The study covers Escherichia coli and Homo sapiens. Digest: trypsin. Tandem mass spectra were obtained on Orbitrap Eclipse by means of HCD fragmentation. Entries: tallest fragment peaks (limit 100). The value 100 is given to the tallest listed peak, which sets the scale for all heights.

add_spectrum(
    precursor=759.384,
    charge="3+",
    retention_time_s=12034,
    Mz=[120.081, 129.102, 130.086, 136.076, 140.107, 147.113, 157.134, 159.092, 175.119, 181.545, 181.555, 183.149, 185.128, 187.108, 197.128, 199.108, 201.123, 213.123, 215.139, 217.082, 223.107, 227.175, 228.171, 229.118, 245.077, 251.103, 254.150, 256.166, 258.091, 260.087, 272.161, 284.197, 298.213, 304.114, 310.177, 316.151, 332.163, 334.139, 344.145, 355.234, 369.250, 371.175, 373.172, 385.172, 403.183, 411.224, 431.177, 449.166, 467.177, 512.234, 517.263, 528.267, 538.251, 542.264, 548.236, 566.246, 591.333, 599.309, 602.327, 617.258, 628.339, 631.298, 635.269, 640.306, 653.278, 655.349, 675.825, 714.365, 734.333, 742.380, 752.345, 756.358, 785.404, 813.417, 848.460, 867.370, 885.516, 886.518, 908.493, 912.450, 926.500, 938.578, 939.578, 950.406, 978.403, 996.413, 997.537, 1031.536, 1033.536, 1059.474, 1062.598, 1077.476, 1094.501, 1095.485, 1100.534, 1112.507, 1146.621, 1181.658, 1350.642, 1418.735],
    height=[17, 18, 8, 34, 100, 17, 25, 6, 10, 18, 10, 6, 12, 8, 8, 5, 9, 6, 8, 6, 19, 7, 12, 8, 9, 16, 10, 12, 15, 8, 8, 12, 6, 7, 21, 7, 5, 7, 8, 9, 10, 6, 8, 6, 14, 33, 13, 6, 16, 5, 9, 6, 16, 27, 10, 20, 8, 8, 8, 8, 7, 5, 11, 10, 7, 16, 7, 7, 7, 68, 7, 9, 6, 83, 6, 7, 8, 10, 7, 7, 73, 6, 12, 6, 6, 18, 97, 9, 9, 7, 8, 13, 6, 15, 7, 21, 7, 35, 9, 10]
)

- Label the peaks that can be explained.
  147.113 y1 +K | 310.177 y2 +Y | 411.224 y3 +T | 542.264 y4 +M | 655.349 y5 +L | 742.380 y6 +S | 813.417 y7 +A | 926.500 y8 +L | 997.537 y9 +A | 1181.658 y10 +K[Propionyl] | 591.333 y10^2 | 251.103 b2 +YS | 467.177 b4 +TD | 566.246 b5 +V | 653.278 b6 +S | 752.345 b7 +V | 867.370 b8 +D | 996.413 b9 +E | 1095.485 b10 +V | 640.306 b11^2 +K[Propionyl] | 1350.642 b12 +A | 675.825 b12^2 | 129.102 y1-H2O | 130.086 y1-NH3 | 908.493 y8-H2O | 334.139 b3-H2O | 449.166 b4-H2O | 548.236 b5-H2O | 635.269 b6-H2O | 734.333 b7-H2O | 978.403 b9-H2O | 1077.476 b10-H2O | 631.298 b11-H2O^2 | 223.107 a2 | 538.251 a5 | 157.134 int(AL-CO) | 185.128 int(AL) | 187.108 int(VS) | 201.123 int(SL) | 217.082 int(TD) | 228.171 int(K[Propionyl]A-CO) | 229.118 int(EV) | 245.077 int(DE) | 254.150 int(LAS-H2O) | 256.166 int(K[Propionyl]A) | 272.161 int(LAS) | 284.197 int(VK[Propionyl]) | 304.114 int(STD) | 316.151 int(TDV) | 332.163 int(SLM) | 344.145 int(VDE) | 355.234 int(VK[Propionyl]A) | 369.250 int(K[Propionyl]AL) | 403.183 int(STDV) | 431.177 int(SVDE) | 528.267 int(DEVK[Propionyl]) | 136.076 imm. Y

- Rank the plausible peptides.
  1) YSTDVSVDEVK[Propionyl]ALASLMTYK	very likely

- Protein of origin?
  Glutamate dehydrogenase 2, mitochondrial (GLUD2, P49448, Homo sapiens), residues 152 to 171; it is shared, with other genes numbering 1.

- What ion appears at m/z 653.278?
  m/z 653.278: b6, the first 6 residues (YSTDVS), charge 1+.